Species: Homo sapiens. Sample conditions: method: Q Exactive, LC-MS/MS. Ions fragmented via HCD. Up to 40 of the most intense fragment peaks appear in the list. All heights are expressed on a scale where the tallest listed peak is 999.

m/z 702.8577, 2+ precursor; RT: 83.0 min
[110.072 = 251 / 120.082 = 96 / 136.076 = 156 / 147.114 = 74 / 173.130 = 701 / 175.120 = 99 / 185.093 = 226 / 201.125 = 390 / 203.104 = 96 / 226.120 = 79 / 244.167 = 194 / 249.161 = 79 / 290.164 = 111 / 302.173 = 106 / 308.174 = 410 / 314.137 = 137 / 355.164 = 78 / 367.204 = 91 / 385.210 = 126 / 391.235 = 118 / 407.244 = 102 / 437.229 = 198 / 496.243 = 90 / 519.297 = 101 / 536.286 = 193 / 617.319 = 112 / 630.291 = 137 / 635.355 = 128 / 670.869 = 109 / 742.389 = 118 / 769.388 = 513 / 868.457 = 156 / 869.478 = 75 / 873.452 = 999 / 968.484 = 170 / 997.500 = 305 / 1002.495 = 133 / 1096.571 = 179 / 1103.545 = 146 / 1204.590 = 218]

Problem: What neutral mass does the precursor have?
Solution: 1403.701 Da, i.e. (m/z − 1.00728) × 2.

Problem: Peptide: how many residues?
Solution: It contains 13 residues.

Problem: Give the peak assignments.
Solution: y1 = 147.114, y2 = 244.167, y3 = 391.235, y5 = 519.297, y8 = 873.452, y8++ = 437.229, y9 = 1002.495, y10 = 1103.545, y11 = 1204.590, b2 = 201.125, b3 = 302.173, b4-H2O = 385.210, a2 = 173.130, internal TT-H2O = 185.093, internal TT = 203.104, internal PQ = 226.120, internal EPQ = 355.164, internal PQEGAF = 630.291, imm F = 120.082

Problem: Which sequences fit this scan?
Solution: SITTEPQEGAFPK
Probability correct: 0.99
Could also be: none close

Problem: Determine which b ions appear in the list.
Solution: b2 and b3.